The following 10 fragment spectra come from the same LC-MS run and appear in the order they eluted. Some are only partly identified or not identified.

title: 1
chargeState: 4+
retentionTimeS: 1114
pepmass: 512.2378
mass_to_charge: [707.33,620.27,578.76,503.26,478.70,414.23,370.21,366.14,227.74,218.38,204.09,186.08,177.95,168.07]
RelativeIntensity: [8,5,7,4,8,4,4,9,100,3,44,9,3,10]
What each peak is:
y8++	478.70
y10++	578.76
y13++	707.33
What it could be:
1) AASSTSQSGLSISSHNC[+57.0215]SHK [0.60]

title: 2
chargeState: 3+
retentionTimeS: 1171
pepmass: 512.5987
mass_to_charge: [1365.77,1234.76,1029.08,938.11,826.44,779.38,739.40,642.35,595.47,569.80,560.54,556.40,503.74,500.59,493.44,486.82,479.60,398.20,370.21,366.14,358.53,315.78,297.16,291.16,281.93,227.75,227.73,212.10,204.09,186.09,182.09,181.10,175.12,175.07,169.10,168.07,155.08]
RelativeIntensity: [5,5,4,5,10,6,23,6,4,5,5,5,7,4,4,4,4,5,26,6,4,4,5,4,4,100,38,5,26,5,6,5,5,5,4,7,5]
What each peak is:
y7	642.35
y8	739.40
y8++	370.21
y9	826.44
y12++	569.80
b3	297.16
b4	398.20
b2-H2O	182.09
b8-H2O	779.38
What it could be:
1) QAPTPSQSPAAQGPAK [0.90]

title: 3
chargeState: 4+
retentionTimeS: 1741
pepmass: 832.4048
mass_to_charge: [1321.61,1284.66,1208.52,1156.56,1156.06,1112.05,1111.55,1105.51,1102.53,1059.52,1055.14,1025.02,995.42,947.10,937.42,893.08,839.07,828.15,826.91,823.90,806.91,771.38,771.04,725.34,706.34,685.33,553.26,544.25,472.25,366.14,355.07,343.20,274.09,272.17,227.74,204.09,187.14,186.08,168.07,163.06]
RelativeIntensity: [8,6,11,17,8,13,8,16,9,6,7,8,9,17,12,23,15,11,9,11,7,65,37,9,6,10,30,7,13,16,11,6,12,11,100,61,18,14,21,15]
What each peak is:
y6	706.34
y9	937.42
y11	1105.51
y11++	553.26
b22++	1111.55
y11-H2O++	544.25
b21-NH3++	1059.52
b22-H2O++	1102.53
b22++ 13C	1112.05
What it could be:
1) RLAEAPSC[+57.0215]SVSISHVGPIADSSPAGSSSQSQEK [0.60]

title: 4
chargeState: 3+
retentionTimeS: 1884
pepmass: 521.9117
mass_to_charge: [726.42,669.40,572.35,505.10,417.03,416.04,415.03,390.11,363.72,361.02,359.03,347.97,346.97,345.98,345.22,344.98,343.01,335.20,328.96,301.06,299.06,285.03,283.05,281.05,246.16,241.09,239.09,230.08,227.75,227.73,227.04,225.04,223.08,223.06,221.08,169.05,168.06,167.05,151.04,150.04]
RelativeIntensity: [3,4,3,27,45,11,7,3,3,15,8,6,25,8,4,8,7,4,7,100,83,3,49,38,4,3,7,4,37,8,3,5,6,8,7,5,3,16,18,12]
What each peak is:
y2	246.16
y3	345.22
y5	572.35
y6	669.40
y6++	335.20
y7	726.42
y7++	363.72
b2	230.08
b3	390.11
What it could be:
1) DNC[+57.0215]FATEGPNLVAR [0.90]

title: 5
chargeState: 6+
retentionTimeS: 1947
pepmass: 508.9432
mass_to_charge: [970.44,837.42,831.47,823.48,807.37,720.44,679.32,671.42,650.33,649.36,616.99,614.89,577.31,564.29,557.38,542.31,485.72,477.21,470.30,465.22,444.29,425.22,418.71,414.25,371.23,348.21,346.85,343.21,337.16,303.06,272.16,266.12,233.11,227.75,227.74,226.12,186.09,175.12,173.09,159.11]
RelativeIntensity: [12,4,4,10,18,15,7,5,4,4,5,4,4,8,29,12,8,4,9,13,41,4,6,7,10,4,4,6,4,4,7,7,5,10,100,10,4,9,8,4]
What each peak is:
y1	175.12
y3	343.21
y4	414.25
y5	542.31
y8	823.48
b2	173.09
b3	272.16
b4	371.23
b5	470.30
What it could be:
1) TAVVVPQPQAQPATAPQAAAAQEPAIQAPAR [0.90]

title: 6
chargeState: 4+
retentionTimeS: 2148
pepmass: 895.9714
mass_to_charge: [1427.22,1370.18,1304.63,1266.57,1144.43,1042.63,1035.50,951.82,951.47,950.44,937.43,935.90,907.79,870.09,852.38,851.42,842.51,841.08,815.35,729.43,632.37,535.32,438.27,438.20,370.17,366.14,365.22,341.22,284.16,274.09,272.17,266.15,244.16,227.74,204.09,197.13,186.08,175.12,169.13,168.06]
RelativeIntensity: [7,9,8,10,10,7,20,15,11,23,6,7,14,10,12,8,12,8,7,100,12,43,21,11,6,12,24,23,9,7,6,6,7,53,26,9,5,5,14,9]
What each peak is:
y2	244.16
y3	341.22
y4	438.27
y5	535.32
y6	632.37
y7	729.43
y7++	365.22
y8	842.51
y10	1042.63
b19++	937.43
b21++	1035.50
b28++	1370.18
int VP-CO	169.13
int VP	197.13
int VPS-H2O	266.15
int VPS	284.16
int PSGQ	370.17
int DPPQ	438.20
What it could be:
1) AVPSGQSQTGAVTHDPPQDPVPVSSVSLIPPPPPPK [0.90]

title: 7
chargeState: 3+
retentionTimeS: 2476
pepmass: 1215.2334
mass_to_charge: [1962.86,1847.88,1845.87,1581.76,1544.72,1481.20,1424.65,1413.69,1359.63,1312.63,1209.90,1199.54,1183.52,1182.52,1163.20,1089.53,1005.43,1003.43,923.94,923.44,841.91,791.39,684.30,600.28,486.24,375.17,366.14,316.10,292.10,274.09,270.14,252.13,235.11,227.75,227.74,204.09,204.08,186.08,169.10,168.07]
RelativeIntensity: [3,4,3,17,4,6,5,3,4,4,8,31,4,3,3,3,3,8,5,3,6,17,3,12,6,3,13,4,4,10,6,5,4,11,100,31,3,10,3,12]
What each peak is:
y4	486.24
y8	1003.43
y10	1199.54
y10++	600.28
y11	1312.63
y14	1581.76
y14++	791.39
y15++	841.91
y16	1845.87
y16++	923.44
y24++	1359.63
y28++	1544.72
b7	684.30
y10-NH3	1182.52
b4-H2O	375.17
int TPA-H2O	252.13
int TPA	270.14
y16++ 13C	923.94
y10-NH3 13C	1183.52
What it could be:
1) ASFSYGALENNDSISEIYTPATLPVMQEEHSSR [0.90]

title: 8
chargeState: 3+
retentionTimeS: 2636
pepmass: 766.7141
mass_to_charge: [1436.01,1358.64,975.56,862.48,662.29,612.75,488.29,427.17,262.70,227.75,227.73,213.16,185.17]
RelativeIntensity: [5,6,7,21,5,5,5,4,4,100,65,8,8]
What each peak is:
y9	862.48
y10	975.56
y10++	488.29
b2	213.16
a2	185.17
What it could be:
1) IVDDC[+57.0215]GGAFTMGVIGGGVFQAVK [0.60]

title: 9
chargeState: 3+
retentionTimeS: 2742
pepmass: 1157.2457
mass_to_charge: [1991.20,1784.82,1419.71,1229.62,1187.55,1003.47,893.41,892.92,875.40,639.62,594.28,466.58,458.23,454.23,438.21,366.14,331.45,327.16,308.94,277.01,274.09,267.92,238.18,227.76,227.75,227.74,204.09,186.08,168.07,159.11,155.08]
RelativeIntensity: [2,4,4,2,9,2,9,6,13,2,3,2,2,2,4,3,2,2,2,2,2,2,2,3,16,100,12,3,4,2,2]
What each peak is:
y8	875.40
y8++	438.21
y9	1003.47
y11	1187.55
y11++	594.28
y18	1784.82
y18++	892.92
a2	159.11
y18++ 13C	893.41
What it could be:
1) SVAGALSQTLAAVATSVSAPGPSSATPSQPPATC[+57.0215]SSR [0.60]

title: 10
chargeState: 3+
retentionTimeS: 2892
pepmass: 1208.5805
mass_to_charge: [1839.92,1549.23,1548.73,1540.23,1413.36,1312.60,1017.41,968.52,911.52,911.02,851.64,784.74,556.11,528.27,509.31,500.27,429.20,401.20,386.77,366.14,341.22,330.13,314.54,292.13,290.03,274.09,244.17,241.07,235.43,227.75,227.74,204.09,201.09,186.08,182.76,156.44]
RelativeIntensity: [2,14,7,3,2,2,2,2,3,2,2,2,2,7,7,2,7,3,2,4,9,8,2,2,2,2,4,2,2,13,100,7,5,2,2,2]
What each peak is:
y2	244.17
y3	341.22
y5	509.31
y9	968.52
y27++	1548.73
b2	201.09
b3	330.13
b4	429.20
b5	528.27
y27-NH3++	1540.23
a4	401.20
a5	500.27
y27++ 13C	1549.23
What it could be:
1) AEEVVPPAMYQFSQYVC[+57.0215]QQTGLEMSQLPAPPK [0.90]

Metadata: Peptides were produced with trypsin as the protease. The peptide ions were fragmented by HCD.